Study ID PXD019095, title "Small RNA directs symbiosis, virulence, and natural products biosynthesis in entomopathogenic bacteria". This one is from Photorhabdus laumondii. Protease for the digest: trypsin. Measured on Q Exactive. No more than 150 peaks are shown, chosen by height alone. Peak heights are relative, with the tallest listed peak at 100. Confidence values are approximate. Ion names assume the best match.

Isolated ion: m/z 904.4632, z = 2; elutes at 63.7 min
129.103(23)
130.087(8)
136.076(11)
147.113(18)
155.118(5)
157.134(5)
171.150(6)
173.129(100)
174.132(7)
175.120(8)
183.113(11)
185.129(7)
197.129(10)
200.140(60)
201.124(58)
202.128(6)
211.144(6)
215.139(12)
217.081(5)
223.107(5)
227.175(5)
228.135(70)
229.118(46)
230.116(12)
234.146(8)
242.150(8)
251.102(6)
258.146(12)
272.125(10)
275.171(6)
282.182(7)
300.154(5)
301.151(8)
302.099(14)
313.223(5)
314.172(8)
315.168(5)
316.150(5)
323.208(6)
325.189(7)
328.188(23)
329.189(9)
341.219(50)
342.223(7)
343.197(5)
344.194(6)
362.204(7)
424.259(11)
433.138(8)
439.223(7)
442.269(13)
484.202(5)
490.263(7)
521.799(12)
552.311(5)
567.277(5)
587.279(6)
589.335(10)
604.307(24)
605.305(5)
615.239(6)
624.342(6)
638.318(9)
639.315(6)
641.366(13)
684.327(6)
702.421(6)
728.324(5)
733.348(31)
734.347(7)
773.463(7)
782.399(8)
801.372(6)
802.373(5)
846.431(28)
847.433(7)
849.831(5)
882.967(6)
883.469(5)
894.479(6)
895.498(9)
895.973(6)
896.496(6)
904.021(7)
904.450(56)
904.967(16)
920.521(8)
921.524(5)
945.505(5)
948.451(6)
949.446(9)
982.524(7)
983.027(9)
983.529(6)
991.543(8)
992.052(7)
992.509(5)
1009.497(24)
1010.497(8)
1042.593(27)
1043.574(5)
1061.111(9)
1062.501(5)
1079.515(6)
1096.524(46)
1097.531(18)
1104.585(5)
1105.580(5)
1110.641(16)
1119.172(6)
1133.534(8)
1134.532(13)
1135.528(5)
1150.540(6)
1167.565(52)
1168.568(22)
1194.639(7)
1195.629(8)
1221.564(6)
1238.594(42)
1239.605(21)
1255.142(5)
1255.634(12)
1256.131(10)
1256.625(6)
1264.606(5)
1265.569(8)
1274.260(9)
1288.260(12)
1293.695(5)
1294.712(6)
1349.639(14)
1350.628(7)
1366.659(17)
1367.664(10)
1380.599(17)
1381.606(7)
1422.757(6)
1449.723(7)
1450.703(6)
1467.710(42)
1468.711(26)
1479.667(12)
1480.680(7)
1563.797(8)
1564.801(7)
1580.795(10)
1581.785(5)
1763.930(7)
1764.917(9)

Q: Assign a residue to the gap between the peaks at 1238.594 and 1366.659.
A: Gap of 128.065 observed, consistent with residue mass 128.059 for glutamine (Q).

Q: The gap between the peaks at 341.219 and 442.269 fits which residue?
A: Gap 101.050: threonine (T), residue mass 101.048.

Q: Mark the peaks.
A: y1 147.113, y2 234.146, y3 362.204, y4 490.263, y5 604.307, y6 733.348, y7 846.431, y8 1009.497, y9 1096.524, y10 1167.565, y11 1238.594, y12 1366.659, y13 1467.710, y14 1580.795, b2 228.135, b3 341.219, b4 442.269, b6 641.366, y1-H2O 129.103, y1-NH3 130.087, y3-H2O 344.194, y5-NH3 587.279, y10-NH3 1150.540, y12-NH3 1349.639, b3-H2O 323.208, b4-H2O 424.259, b5-H2O 552.311, b6-NH3 624.342, b8-NH3 782.399, a2 200.140, a3 313.223, int(LT-H2O) 197.129, int(LT) 215.139, int(SY-CO) 223.107, int(LL) 227.175, int(TQ) 230.116, int(SY) 251.102, int(TQA) 301.151, int(LTQ-H2O) 325.189, int(LTQ) 343.197, immonium Y 136.076, b3 iso1 342.223, y5 iso1 605.305, y6 iso1 734.347, y7 iso1 847.433, y8 iso1 1010.497, y9 iso1 1097.531, y10 iso1 1168.568, y11 iso1 1239.605, y12-NH3 iso1 1350.628, y12 iso1 1367.664, y13 iso1 1468.711, y14 iso1 1581.785

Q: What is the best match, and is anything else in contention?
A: NLLTQAASYIENQQSK (prob. 0.99)

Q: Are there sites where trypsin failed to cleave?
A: Missed sites: 0.